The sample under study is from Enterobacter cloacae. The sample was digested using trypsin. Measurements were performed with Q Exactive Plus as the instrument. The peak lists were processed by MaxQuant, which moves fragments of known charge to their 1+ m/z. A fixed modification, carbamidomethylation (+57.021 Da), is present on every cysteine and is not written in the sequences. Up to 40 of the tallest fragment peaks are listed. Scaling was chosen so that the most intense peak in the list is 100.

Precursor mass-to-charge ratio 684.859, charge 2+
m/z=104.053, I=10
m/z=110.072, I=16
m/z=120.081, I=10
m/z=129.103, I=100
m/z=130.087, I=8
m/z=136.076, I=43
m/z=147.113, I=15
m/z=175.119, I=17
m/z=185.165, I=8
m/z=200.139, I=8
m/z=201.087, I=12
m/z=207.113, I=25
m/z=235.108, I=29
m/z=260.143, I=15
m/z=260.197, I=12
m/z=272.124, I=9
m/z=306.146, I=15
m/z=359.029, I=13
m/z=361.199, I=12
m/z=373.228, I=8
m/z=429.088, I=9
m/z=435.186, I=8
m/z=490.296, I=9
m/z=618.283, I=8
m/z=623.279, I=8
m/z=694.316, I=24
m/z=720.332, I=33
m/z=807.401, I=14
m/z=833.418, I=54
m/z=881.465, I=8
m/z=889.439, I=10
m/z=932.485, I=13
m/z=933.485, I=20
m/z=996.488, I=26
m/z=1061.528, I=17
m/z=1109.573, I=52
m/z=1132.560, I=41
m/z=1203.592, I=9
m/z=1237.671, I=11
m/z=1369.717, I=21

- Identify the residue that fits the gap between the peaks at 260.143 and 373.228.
  Peak-to-peak difference 113.085; matches leucine or isoleucine (L/I), residue mass 113.084.

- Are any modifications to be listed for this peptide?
  Nope.

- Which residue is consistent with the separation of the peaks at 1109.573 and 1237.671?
  Observed difference: 128.098. Matching residue: lysine (K). Residue mass: 128.095.

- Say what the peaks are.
  y1 147.11, y2 260.20, y7 881.47, y8 996.49, y9 1109.57, y10 1237.67, b2 260.14, b3 373.23, y1-18 129.10, y1-17 130.09, immonium M 104.05, immonium Y 136.08

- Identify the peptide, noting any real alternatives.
  MKLDDYITELK
Confidence: 0.99

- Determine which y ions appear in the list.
  y1, y2, y7, y8, y9 and y10.

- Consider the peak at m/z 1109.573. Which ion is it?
  mz=1109.573; ion=y9; description=the last 9 residues (LDDYITELK), charge 1+

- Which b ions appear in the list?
  b2 and b3.

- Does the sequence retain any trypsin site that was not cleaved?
  Cleavage did not occur after K2; the total is 1.